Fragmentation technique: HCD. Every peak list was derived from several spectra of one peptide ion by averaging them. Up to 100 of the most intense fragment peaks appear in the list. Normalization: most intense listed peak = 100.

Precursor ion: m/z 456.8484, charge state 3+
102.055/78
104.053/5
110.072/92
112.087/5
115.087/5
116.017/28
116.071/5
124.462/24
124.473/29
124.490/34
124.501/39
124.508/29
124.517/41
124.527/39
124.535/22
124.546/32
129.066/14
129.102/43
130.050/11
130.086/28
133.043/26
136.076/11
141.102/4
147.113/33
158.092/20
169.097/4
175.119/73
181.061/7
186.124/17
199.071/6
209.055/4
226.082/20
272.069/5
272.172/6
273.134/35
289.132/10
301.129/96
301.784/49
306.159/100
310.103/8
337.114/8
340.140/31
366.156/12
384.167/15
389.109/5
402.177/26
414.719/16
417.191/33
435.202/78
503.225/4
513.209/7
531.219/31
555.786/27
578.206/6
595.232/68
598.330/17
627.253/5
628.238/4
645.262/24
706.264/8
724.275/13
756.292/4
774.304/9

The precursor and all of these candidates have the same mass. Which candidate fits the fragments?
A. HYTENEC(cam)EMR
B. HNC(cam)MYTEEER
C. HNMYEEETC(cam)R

Choose A, HYTENEC(cam)EMR.

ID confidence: near certain
Ion assignments: imm. E at 102.055, imm. M at 104.053, imm. H at 110.072, imm. R-17 at 112.087, imm. C(cam) at 133.043, imm. Y at 136.076, y1-17 at 158.092, y1 at 175.119, a2 at 273.134, y2-17 at 289.132, b2 at 301.129, y2 at 306.159, b3-18 at 384.167, b3 at 402.177, y3-18 at 417.191, y3 at 435.202, a4 at 503.225, b4-18 at 513.209, b4 at 531.219, y4-17 at 578.206, y4 at 595.232, b5-18 at 627.253, b5-17 at 628.238, b5 at 645.262, y5-18 at 706.264, y5 at 724.275, b6-18 at 756.292, b6 at 774.304